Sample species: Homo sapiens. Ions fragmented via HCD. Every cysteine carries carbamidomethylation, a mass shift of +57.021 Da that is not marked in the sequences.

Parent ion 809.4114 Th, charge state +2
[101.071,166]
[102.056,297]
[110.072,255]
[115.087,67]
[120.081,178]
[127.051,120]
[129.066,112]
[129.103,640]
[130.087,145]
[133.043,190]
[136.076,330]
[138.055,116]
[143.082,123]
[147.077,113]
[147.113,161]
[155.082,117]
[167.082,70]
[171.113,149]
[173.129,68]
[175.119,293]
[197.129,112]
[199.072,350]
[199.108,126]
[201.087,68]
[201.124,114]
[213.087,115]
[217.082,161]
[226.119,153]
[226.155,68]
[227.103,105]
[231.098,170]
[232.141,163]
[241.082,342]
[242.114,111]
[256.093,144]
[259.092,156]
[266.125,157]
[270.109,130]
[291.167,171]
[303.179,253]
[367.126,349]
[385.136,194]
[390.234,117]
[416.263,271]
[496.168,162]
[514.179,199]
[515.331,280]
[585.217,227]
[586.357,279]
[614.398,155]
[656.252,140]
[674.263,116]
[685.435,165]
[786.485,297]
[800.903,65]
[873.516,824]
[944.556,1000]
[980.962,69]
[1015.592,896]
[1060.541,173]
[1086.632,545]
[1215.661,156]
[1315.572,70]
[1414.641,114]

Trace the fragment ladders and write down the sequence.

The precursor ion at m/z 809.4114 carries charge 2+, so its neutral mass is 1616.808 Da.

y series, read from the C-terminus, beginning at water plus a proton (19.018):
y1 175.119: +156.101 = R
y2 232.141: +57.022 = G
y3 303.179: +71.038 = A
y4 416.263: +113.084 = L/I
y5 515.331: +99.068 = V
y6 614.398: +99.067 = V
y7 685.435: +71.037 = A
y8 786.485: +101.050 = T
y9 873.516: +87.031 = S
y10 944.556: +71.040 = A
y11 1015.592: +71.036 = A
y12 1086.632: +71.040 = A
y13 1215.661: +129.029 = E
The whole peptide (MH+) lies 402.15 above the last y ion, matching a stretch that the mass alone does not identify

For the b series, read from the N-terminus and start from a proton (1.007):
b2 259.092: +258.085 = a gap consistent with E + E
b 674.263: +415.171 = a stretch that the mass alone does not identify

From b 259.092, y 1215.661 and the neutral mass: 144.07 = a gap consistent with G + S

The steps fix [gap 258.085][gap 144.07]EAAASTAVVLAGR, where a mass stands for residues that they leave open. Any L could be I.

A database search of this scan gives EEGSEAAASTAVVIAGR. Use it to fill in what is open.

258.085: EE, 258.085 by calculation
144.07: GS, 144.053 by calculation
Calculated mass 1616.801 Da; observed 1616.808 Da.

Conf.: 0.99
Assignments: 944.556 y10; 1015.592 y11; 873.516 y9; 1086.632 y12; 199.072 SE-H2O internal; 241.082 b2-H2O; 102.056 a1; 786.485 y8; 175.119 y1; 515.331 y5; 416.263 y4; 303.179 y3; 585.217 b6-H2O; 514.179 b5-H2O; 385.136 b4-H2O; 231.098 a2; 101.071 AG-CO internal; 685.435 y7; 232.141 y2; 217.082 SE internal; 259.092 b2; 1215.661 y13; 614.398 y6; 171.113 AV internal; 656.252 b7-H2O; 143.082 AA internal; 674.263 b7; 129.066 AG internal; 201.087 EA internal; 115.087 AA-CO internal; 800.903 prec-NH3^2+